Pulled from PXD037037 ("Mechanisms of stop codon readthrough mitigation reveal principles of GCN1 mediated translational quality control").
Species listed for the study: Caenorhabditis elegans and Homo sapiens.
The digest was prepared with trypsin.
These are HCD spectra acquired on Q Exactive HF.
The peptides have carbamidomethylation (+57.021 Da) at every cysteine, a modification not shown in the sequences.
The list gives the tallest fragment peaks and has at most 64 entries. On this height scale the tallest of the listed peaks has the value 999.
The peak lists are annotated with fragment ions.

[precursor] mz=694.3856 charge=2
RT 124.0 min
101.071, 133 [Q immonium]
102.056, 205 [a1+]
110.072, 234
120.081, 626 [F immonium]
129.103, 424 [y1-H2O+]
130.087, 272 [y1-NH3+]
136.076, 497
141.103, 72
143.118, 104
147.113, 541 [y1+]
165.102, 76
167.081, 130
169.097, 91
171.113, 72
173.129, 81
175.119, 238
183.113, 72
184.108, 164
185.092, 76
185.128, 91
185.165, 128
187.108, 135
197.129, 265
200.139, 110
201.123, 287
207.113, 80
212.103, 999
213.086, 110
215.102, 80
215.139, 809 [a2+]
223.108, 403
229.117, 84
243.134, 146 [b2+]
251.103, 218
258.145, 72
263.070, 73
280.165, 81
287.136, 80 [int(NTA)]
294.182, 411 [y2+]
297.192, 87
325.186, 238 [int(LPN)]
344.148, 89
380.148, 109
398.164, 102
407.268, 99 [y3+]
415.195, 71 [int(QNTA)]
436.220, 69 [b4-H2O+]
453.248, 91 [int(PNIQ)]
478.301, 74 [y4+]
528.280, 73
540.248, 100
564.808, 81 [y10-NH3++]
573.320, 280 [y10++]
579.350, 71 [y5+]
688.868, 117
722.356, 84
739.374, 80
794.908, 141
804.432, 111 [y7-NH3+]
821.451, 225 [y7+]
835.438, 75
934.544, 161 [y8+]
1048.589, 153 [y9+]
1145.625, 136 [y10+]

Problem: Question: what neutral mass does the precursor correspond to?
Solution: By the relation M = (m/z − 1.00728) × 2, M is 1386.757 Da.

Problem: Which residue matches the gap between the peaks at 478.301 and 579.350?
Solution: Observed 101.049, residue mass 101.048, matched to threonine (T).

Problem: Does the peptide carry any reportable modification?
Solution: No.

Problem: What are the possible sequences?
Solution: ELPNIQNTAIFK, probability 99%

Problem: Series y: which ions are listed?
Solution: y1, y2, y3, y4, y5, y7, y8, y9 and y10.

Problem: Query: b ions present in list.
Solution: b2.

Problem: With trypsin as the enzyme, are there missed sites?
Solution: It has none.

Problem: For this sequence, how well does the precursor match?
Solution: That is an error of +4.3 ppm, since the calculated m/z is 694.3826.